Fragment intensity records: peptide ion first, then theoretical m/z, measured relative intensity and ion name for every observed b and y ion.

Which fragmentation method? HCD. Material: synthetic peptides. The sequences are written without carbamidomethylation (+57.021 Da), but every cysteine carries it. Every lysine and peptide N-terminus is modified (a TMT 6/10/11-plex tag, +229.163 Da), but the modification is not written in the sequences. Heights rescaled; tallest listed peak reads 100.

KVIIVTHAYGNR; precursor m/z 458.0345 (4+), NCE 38
(917.459,2) y8
(912.665,3) b4
(818.390,4) y7
(799.581,2) b3
(717.343,8) y6
(686.497,2) b2
(587.428,2) b1
(580.284,57) y5
(556.894,40) b6^2+
(509.247,47) y4
(506.370,61) b5^2+
(456.836,100) b4^2+
(440.964,1) b8^3+
(417.285,5) b7^3+
(409.699,2) y7^2+
(400.294,98) b3^2+
(359.175,11) y6^2+
(346.183,18) y3
(343.752,25) b2^2+
(294.218,9) b1^2+
(289.162,1) y2
(175.119,28) y1

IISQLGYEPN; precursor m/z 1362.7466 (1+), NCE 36
(1133.640,18) b8
(1004.598,27) b7
(841.534,78) b6
(784.513,46) b5
(671.429,100) b4
(543.370,64) b3
(456.338,74) b2
(343.254,100) b1
(230.114,16) y2
(133.061,4) y1

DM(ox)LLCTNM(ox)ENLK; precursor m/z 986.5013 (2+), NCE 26
(1627.806,10) y11
(1596.727,20) b11
(1480.770,10) y10
(1369.600,10) b9
(1367.686,30) y9
(1254.602,50) y8
(1094.571,30) y7
(1093.522,10) b7
(993.524,20) y6
(979.479,50) b6
(879.481,30) y5
(878.431,30) b5
(732.445,20) y4
(718.401,60) b4
(605.317,30) b3
(603.403,50) y3
(492.233,20) b2
(489.360,30) y2
(376.276,100) y1
(345.197,60) b1